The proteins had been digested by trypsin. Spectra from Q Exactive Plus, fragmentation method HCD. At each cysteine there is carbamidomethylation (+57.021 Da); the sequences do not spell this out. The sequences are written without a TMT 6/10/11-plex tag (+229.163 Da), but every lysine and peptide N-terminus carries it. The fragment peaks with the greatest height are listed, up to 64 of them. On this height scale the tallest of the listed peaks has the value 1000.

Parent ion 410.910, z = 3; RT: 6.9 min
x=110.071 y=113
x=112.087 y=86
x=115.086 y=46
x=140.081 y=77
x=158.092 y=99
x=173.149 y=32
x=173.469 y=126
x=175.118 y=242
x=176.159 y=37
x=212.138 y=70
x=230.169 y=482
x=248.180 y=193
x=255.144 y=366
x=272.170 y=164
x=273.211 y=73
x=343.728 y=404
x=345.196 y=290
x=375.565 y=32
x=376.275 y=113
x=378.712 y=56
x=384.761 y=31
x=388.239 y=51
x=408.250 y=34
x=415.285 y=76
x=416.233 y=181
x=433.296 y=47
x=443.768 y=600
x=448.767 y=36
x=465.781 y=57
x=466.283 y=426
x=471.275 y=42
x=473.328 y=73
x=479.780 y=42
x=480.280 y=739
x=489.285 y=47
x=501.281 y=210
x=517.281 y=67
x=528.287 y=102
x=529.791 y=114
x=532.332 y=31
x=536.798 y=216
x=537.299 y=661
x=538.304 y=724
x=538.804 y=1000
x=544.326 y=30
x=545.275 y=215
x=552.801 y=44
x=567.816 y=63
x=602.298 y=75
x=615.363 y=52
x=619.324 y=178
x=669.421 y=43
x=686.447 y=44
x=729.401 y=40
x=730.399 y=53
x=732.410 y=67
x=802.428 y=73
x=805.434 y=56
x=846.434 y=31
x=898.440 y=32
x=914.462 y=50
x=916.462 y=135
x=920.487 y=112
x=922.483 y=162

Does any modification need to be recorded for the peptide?
Modifications to report: none.

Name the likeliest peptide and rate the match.
DAEGKPR (near certain)

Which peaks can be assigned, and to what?
112.087 → immonium R-NH3
158.092 → y1-NH3
175.118 → y1
230.169 → cleaved tag
255.144 → y2-NH3
272.170 → y2
343.728 → y4²⁺
345.196 → b1
388.239 → a2
408.250 → y5²⁺
416.233 → b2
443.768 → y6²⁺
471.275 → b5-H2O²⁺
480.280 → b5²⁺
517.281 → a3
544.326 → int. EGK
545.275 → b3
602.298 → b4
615.363 → int. AEGK
669.421 → y4-NH3
686.447 → y4

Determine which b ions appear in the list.
b1, b2, b3, b4 and b5.